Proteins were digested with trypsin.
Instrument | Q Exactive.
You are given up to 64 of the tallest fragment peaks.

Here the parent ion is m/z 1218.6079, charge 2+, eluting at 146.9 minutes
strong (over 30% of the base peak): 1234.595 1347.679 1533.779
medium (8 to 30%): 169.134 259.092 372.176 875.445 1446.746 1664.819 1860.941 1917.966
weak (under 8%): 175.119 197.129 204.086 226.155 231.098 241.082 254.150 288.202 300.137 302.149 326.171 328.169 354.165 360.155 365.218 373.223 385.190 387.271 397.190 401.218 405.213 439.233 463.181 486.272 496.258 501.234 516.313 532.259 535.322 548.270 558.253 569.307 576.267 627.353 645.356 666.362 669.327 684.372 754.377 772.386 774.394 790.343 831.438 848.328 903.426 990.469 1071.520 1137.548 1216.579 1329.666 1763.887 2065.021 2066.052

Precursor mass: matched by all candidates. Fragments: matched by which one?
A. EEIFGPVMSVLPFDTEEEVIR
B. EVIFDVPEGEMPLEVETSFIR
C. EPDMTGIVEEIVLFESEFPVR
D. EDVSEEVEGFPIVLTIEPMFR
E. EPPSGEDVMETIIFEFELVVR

Option: A; peptide: EEIFGPVMSVLPFDTEEEVIR. Count the b and y ions that match: 23 for A, 3 for B, 1 for C, 1 for D and 1 for E.

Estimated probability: 0.99
Annotation: [(169.134, "PV-CO internal"), (175.119, "y1"), (197.129, "PV internal"), (231.098, "a2"), (241.082, "b2-H2O"), (254.150, "GPV internal"), (259.092, "b2"), (288.202, "y2"), (302.149, "FGP internal"), (328.169, "PVM internal"), (354.165, "b3-H2O"), (360.155, "PFD internal"), (372.176, "b3"), (385.190, "GPVM internal"), (387.271, "y3"), (401.218, "FGPV internal"), (501.234, "b4-H2O"), (516.313, "y4"), (548.270, "a5"), (558.253, "b5-H2O"), (576.267, "b5"), (627.353, "PVMSVL internal"), (645.356, "y5"), (754.377, "b7-H2O"), (772.386, "b7"), (774.394, "y6"), (875.445, "y7"), (903.426, "b8"), (990.469, "b9"), (1071.520, "b10-H2O"), (1137.548, "y9"), (1216.579, "y10-H2O"), (1234.595, "y10"), (1329.666, "y11-H2O"), (1347.679, "y11"), (1446.746, "b13"), (1533.779, "y13"), (1664.819, "y14"), (1763.887, "y15"), (1860.941, "y16"), (1917.966, "y17"), (2065.021, "y18")]